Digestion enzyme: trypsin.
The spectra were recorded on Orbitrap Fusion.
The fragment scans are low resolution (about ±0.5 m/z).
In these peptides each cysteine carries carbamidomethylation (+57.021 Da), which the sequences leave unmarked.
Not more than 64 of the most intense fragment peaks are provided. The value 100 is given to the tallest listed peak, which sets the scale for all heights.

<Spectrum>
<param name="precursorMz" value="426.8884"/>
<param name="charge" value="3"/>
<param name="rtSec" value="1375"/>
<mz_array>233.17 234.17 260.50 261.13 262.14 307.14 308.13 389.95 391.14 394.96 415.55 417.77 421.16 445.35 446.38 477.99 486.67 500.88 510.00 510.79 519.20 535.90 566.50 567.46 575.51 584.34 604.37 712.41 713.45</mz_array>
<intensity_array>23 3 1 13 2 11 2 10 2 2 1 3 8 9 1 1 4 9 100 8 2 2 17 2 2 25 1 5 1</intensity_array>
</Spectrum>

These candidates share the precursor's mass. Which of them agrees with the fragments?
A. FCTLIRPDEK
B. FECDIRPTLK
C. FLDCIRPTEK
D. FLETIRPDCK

Answer: D
Compare the matched b and y ions: 4 for A, 4 for B, 4 for C and 11 for D.

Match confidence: 0.99
Fragment assignments: a2 (233.17); b2 (261.13); y2 (307.14); prec-H2O^3 (421.16); y7^2 (445.35); b8^2 (486.67); y8-H2O^2 (500.88); y8^2 (510.00); y9^2 (566.50)